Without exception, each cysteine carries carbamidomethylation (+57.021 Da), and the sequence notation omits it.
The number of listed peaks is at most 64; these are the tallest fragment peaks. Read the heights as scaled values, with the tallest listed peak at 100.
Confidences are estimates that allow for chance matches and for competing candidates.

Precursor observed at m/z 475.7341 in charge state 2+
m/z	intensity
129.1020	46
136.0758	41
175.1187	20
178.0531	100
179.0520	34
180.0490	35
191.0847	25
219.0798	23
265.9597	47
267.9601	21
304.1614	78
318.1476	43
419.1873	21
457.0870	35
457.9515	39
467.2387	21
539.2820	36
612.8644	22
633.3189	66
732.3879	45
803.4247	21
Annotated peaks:
175.1187: y1 +R
304.1614: y2 +E
419.1873: y3 +D
633.3189: y5 +TL
732.3879: y6 +V
803.4247: y7 +A
219.0798: b2 +M[Oxidation]A
318.1476: b3 +V
191.0847: a2
Putative peptide: M[Oxidation]AVTLDER (99%)
Formula: C38H67N11O15S; Matched intensity: 42%; Bonds covered: 6 of 7; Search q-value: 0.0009

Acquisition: Conditions of this sample: material: biological traces on historical clothing; extract: SDS-PAGE single band, trypsin digest. Digestion: trypsin. The instrument was Orbitrap Astral.